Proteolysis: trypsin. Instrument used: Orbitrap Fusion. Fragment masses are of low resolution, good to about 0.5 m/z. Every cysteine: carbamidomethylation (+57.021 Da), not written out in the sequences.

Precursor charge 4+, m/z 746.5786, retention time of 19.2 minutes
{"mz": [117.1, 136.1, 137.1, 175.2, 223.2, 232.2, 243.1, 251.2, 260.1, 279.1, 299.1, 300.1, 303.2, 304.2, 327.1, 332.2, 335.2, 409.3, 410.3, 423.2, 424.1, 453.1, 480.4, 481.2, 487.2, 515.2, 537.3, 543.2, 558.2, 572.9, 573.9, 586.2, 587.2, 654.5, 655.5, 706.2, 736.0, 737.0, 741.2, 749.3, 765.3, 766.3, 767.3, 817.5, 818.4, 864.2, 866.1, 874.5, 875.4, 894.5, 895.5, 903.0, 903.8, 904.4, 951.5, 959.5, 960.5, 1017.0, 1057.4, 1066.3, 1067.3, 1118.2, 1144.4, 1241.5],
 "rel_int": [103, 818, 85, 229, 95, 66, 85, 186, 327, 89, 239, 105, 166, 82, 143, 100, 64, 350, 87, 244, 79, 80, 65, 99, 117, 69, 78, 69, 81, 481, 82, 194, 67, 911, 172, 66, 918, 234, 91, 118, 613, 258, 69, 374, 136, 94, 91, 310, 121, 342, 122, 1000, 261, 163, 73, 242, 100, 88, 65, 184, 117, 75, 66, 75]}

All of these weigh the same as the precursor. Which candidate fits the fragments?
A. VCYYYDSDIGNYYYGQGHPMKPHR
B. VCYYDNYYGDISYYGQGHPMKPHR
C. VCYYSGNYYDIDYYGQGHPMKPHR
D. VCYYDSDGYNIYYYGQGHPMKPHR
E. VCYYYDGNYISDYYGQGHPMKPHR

Answer: A, VCYYYDSDIGNYYYGQGHPMKPHR. Matched fragment ions of the b and y series: 25 for A, 16 for B, 16 for C, 19 for D and 20 for E.

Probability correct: 99%
Peak labels: imm(Y) at 136.1, y1 at 175.2, a2 at 232.2, b2 at 260.1, y5²⁺ at 335.2, y3 at 409.3, y3 M+1 at 410.3, b3 at 423.2, b3 M+1 at 424.1, y8²⁺ at 480.4, y4 at 537.3, a4 at 558.2, y10²⁺ at 572.9, b4 at 586.2, b4 M+1 at 587.2, y11²⁺ at 654.5, y12²⁺ at 736.0, b5 at 749.3, y6 at 765.3, y6 M+1 at 766.3, y13²⁺ at 817.5, b6 at 864.2, y14²⁺ at 874.5, y15²⁺ at 903.0, b7 at 951.5, y8 at 959.5, y8 M+1 at 960.5, y17²⁺ at 1017.0, b8 at 1066.3, b8 M+1 at 1067.3, y19²⁺ at 1118.2, y10 at 1144.4